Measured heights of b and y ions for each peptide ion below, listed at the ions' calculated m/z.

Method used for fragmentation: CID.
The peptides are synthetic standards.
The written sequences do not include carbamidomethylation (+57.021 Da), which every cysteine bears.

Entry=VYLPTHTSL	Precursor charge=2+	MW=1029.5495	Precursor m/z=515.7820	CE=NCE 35
#m/z | RelativeIntensity | label
219.1339 | 8 | y2
229.1239 | 1 | y4^2
263.1390 | 590 | b2
320.1816 | 7 | y3
328.1741 | 10 | y6^2
356.1949 | 8 | b6^2
376.2231 | 346 | b3
384.7162 | 142 | y7^2
450.2347 | 61 | b8^2
457.2405 | 13 | y4
466.2478 | 18 | y8^2
473.2758 | 5 | b4
558.2882 | 12 | y5
574.3235 | 3 | b5
655.3409 | 999 | y6
711.3824 | 14 | b6
768.4250 | 700 | y7
812.4301 | 11 | b7
899.4622 | 32 | b8
931.4883 | 24 | y8
END

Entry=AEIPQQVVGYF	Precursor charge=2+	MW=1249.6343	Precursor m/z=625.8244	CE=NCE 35
#m/z | RelativeIntensity | label
201.0870 | 122 | b2
314.1711 | 309 | b3
329.1496 | 147 | y2
386.1711 | 367 | y3
411.2238 | 28 | b4
485.2395 | 476 | y4
539.2824 | 132 | b5
584.3079 | 475 | y5
667.3409 | 395 | b6
712.3665 | 167 | y6
766.4094 | 473 | b7
840.4250 | 33 | y7
865.4778 | 901 | b8
922.4993 | 201 | b9
937.4778 | 999 | y8
1085.5626 | 383 | b10
END

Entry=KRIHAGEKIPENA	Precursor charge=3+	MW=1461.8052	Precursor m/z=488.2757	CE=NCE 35
#m/z | RelativeIntensity | label
143.1053 | 1 | b2^2
204.0979 | 84 | y2
268.1768 | 142 | b4^2
285.2033 | 17 | b2
303.6954 | 217 | b5^2
332.2061 | 70 | b6^2
333.1405 | 26 | y3
336.1898 | 12 | y6^2
396.7274 | 115 | b7^2
398.2874 | 37 | b3
400.7111 | 62 | y7^2
429.2218 | 108 | y8^2
430.1932 | 359 | y4
460.7749 | 298 | b8^2
464.7404 | 595 | y9^2
517.3169 | 407 | b9^2
533.2698 | 41 | y10^2
535.3463 | 206 | b4
543.2773 | 99 | y5
565.8433 | 134 | b10^2
589.8118 | 66 | y11^2
606.3834 | 40 | b5
630.3646 | 999 | b11^2
663.4049 | 9 | b6
667.8624 | 70 | y12^2
671.3723 | 43 | y6
687.3860 | 298 | b12^2
792.4475 | 27 | b7
800.4149 | 28 | y7
857.4363 | 95 | y8
920.5425 | 8 | b8
928.4734 | 36 | y9
1033.6265 | 14 | b9
END

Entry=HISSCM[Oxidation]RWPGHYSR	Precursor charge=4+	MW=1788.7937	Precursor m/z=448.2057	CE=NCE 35
#m/z | RelativeIntensity | label
175.1190 | 114 | y1
188.0959 | 4 | y4^3
207.1031 | 40 | y5^3
213.1108 | 29 | y3^2
239.4540 | 23 | y6^3
251.1503 | 202 | b2
262.1510 | 129 | y2
281.6403 | 175 | y4^2
293.1261 | 56 | b5^2
301.4804 | 48 | y7^3
310.1510 | 27 | y5^2
338.1823 | 55 | b3
358.6774 | 107 | y6^2
358.8251 | 107 | b8^3
391.1760 | 176 | b9^3
402.5259 | 100 | y9^3
410.1832 | 113 | b10^3
425.2143 | 999 | y3
451.7170 | 24 | y7^2
455.8695 | 79 | y10^3
484.8802 | 122 | y11^3
510.2239 | 142 | b12^3
513.8909 | 962 | y12^3
529.7676 | 85 | y8^2
537.7340 | 114 | b8^2
539.2346 | 127 | b13^3
551.5855 | 212 | y13^3
562.2732 | 190 | y4
585.2449 | 83 | b5
586.2604 | 196 | b9^2
603.2853 | 84 | y9^2
614.7711 | 398 | b10^2
619.2947 | 91 | y5
683.3006 | 111 | y10^2
716.3475 | 84 | y6
726.8166 | 107 | y11^2
732.2803 | 36 | b6
770.3326 | 54 | y12^2
808.3483 | 7 | b13^2
888.3815 | 10 | b7
1058.5278 | 5 | y8
END

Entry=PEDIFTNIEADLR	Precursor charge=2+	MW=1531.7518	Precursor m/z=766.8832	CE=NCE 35
#m/z | RelativeIntensity | label
227.1026 | 55 | b2
288.2030 | 153 | y2
342.1296 | 395 | b3
403.2299 | 70 | y3
415.7220 | 1 | y7^2
455.2137 | 218 | b4
466.2458 | 2 | y8^2
474.2671 | 178 | y4
596.3220 | 4 | y10^2
602.2820 | 206 | b5
603.3097 | 542 | y5
653.8355 | 9 | y11^2
703.3297 | 90 | b6
716.3937 | 228 | y6
718.3568 | 22 | y12^2
817.3727 | 60 | b7
830.4366 | 370 | y7
930.4567 | 164 | b8
931.4843 | 847 | y8
1059.4993 | 73 | b9
1078.5527 | 999 | y9
1130.5364 | 44 | b10
1191.6368 | 156 | y10
1245.5634 | 131 | b11
1306.6637 | 272 | y11
1358.6475 | 26 | b12
1435.7063 | 29 | y12
END

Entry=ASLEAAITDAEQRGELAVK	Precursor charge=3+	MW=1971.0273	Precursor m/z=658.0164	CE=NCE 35
#m/z | RelativeIntensity | label
246.1812 | 6 | y2
272.1605 | 23 | b3
280.1761 | 2 | y5^2
317.2183 | 9 | y3
401.2031 | 81 | b4
430.3024 | 16 | y4
450.7667 | 47 | y8^2
472.2402 | 91 | b5
515.2880 | 67 | y9^2
543.2773 | 136 | b6
550.8066 | 107 | y10^2
559.3450 | 21 | y5
608.3200 | 304 | y11^2
616.3665 | 67 | y6
658.8439 | 7 | y12^2
678.8413 | 17 | b13^2
707.3521 | 10 | b14^2
715.3859 | 718 | y13^2
750.9045 | 996 | y14^2
757.4091 | 61 | b8
772.4676 | 18 | y7
786.4230 | 999 | y15^2
828.4154 | 28 | b16^2
863.9340 | 23 | b17^2
872.4360 | 34 | b9
900.5261 | 15 | y8
913.4681 | 49 | b18^2
943.4731 | 33 | b10
951.0024 | 61 | y18^2
1029.5687 | 7 | y9
1072.5157 | 23 | b11
1100.6058 | 2 | y10
1200.5742 | 4 | b12
1413.6969 | 1 | b14
1429.7645 | 1 | y13
1500.8016 | 1 | y14
1571.8387 | 1 | y15
END

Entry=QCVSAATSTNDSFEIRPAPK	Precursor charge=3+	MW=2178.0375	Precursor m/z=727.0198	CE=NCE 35
#m/z | RelativeIntensity | label
244.1656 | 92 | y2
289.0965 | 31 | b2
315.2027 | 15 | y3
341.2239 | 84 | y6^2
388.1649 | 64 | b3
412.2554 | 98 | y4
475.1969 | 40 | b4
479.2794 | 86 | y8^2
522.7955 | 182 | y9^2
546.2341 | 63 | b5
568.3566 | 93 | y5
580.3090 | 103 | y10^2
617.2712 | 51 | b6
637.3304 | 122 | y11^2
681.4406 | 175 | y6
687.8542 | 168 | y12^2
718.3188 | 661 | b7
731.3702 | 26 | y13^2
781.8941 | 710 | y14^2
805.3509 | 27 | b8
810.4832 | 99 | y7
817.4127 | 975 | y15^2
852.9312 | 237 | y16^2
884.4020 | 30 | b16^2
896.4472 | 999 | y17^2
906.3986 | 46 | b9
932.9283 | 55 | b17^2
945.9814 | 583 | y18^2
957.5516 | 94 | y8
1016.9733 | 90 | b19^2
1020.4415 | 26 | b10
1025.9967 | 48 | y19^2
1044.5836 | 168 | y9
1135.4684 | 7 | b11
1159.6106 | 27 | y10
1222.5005 | 14 | b12
1273.6536 | 10 | y11
1369.5688 | 5 | b13
1374.7012 | 4 | y12
1461.7333 | 2 | y13
1498.6115 | 3 | b14
END

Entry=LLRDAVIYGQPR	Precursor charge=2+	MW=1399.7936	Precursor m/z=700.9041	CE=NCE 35
#m/z | RelativeIntensity | label
227.1754 | 66 | b2
272.1717 | 115 | y2
367.2032 | 32 | y6^2
383.2765 | 235 | b3
391.2502 | 22 | b7^2
400.2303 | 55 | y3
452.2560 | 4 | y8^2
457.2518 | 332 | y4
498.3035 | 582 | b4
501.2926 | 49 | b9^2
509.7694 | 37 | y9^2
569.3406 | 125 | b5
587.8200 | 197 | y10^2
620.3151 | 554 | y5
644.3621 | 158 | y11^2
668.4090 | 297 | b6
733.3992 | 572 | y6
781.4930 | 417 | b7
832.4676 | 436 | y7
903.5047 | 999 | y8
944.5564 | 357 | b8
1001.5778 | 269 | b9
1018.5316 | 776 | y9
1129.6365 | 837 | b10
1174.6327 | 3 | y10
1226.6892 | 77 | b11
END

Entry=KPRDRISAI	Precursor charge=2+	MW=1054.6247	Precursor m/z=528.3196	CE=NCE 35
#m/z | RelativeIntensity | label
203.1390 | 28 | y2
226.1550 | 10 | b2
249.1452 | 9 | b4^2
280.1818 | 5 | y5^2
290.1711 | 21 | y3
327.1957 | 142 | b5^2
382.2561 | 87 | b3
383.7378 | 40 | b6^2
403.2551 | 7 | y4
415.7458 | 217 | y7^2
427.2538 | 118 | b7^2
462.7723 | 999 | b8^2
464.2722 | 550 | y8^2
497.2831 | 578 | b4
559.3562 | 481 | y5
653.3842 | 25 | b5
674.3832 | 193 | y6
766.4683 | 2 | b6
830.4843 | 23 | y7
924.5374 | 11 | b8
927.5370 | 4 | y8
END

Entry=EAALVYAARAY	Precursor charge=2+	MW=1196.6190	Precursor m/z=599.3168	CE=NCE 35
#m/z | RelativeIntensity | label
182.0812 | 64 | y1
201.0870 | 14 | b2
253.1183 | 221 | y2
272.1241 | 70 | b3
276.1505 | 1 | y5^2
385.2082 | 130 | b4
407.2163 | 4 | y7^2
409.2194 | 268 | y3
473.2613 | 169 | b9^2
480.2565 | 237 | y4
484.2766 | 368 | b5
508.7798 | 131 | b10^2
534.7955 | 2 | y10^2
551.2936 | 292 | y5
647.3399 | 119 | b6
714.3569 | 999 | y6
718.3770 | 126 | b7
789.4141 | 160 | b8
813.4254 | 373 | y7
926.5094 | 84 | y8
945.5153 | 389 | b9
997.5466 | 37 | y9
1016.5524 | 140 | b10
1068.5836 | 2 | y10
END

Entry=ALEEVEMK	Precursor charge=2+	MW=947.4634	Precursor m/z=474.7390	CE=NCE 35
#m/z | RelativeIntensity | label
147.1128 | 12 | y1
185.1284 | 217 | b2
278.1533 | 62 | y2
314.1711 | 44 | b3
382.6784 | 48 | y6^2
407.1959 | 65 | y3
439.2204 | 63 | y7^2
443.2137 | 38 | b4
506.2643 | 67 | y4
542.2820 | 45 | b5
635.3069 | 203 | y5
671.3246 | 49 | b6
764.3495 | 999 | y6
802.3651 | 47 | b7
877.4335 | 10 | y7
END

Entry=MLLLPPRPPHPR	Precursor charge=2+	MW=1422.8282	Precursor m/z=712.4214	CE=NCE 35
#m/z | RelativeIntensity | label
245.1318 | 312 | b2
272.1717 | 166 | y2
358.2159 | 616 | b3
380.2223 | 9 | y6^2
409.2306 | 70 | y3
411.2569 | 31 | b7^2
471.3000 | 70 | b4
477.2750 | 808 | y8^2
506.2834 | 59 | y4
508.3097 | 11 | b9^2
533.8171 | 223 | y9^2
568.3527 | 61 | b5
590.3591 | 198 | y10^2
603.3362 | 792 | y5
625.3655 | 73 | b11^2
646.9011 | 133 | y11^2
665.4055 | 97 | b6
759.4373 | 35 | y6
821.5066 | 397 | b7
856.4901 | 125 | y7
918.5593 | 76 | b8
953.5428 | 999 | y8
1015.6121 | 11 | b9
1066.6268 | 73 | y9
1152.6710 | 426 | b10
1179.7109 | 44 | y10
1249.7238 | 102 | b11
1292.7950 | 4 | y11
END